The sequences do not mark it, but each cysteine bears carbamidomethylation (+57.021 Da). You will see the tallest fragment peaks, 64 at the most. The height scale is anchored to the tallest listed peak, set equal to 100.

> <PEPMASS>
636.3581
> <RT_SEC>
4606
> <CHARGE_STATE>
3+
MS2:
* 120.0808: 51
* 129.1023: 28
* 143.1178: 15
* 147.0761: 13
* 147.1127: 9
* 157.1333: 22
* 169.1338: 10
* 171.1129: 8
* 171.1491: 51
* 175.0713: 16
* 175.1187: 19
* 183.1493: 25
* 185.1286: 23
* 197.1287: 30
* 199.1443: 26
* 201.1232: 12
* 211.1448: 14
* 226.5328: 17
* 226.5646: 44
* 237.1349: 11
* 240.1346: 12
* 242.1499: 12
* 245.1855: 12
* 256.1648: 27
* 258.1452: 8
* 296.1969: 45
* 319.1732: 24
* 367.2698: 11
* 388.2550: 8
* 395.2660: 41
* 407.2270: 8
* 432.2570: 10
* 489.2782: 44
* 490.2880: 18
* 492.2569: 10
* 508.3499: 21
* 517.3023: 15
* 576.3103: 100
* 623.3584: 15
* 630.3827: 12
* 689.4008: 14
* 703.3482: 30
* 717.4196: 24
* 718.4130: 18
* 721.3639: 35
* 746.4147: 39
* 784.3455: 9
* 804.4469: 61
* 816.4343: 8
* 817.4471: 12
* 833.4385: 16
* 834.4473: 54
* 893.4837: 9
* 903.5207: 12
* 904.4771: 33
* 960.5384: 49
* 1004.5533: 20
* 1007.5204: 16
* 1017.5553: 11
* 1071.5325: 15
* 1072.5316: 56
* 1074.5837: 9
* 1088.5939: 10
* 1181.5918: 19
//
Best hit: NPHVSSVILGVSSLEQLK
Chance of being right: 99%
Modified residues: none
Backbone bonds with an ion: 10 of 17
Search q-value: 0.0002
Protein match: Aldo/keto reductase (CBS1_02535, A0ABX5QQV1)
Protein's organism: Fervidobacterium changbaicum
Measured neutral mass: 1906.052 Da
Explained peaks: 147.1127 y1, 388.2550 y3, 517.3023 y4, 630.3827 y5, 717.4196 y6, 804.4469 y7, 903.5207 y8, 960.5384 y9, 721.3639 b7, 834.4473 b8, 1004.5533 b10, 129.1023 y1-H2O, 703.3482 b7-H2O, 816.4343 b8-H2O
Probable second peptide in the scan: ALALADSLELTR/2 at m/z 636.86, with 175.1187 y1, 185.1286 b2, 256.1648 b3, 718.4130 y6, 833.4385 y7, 904.4771 y8, 1017.5553 y9, 1088.5939 y10

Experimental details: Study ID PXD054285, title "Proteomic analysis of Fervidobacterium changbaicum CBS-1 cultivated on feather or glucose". The specimen is from Fervidobacterium changbaicum. Sample details: strain: CBS-1; genome: CP026721. Proteins were proteolysed with trypsin. The instrument was Orbitrap Exploris 480.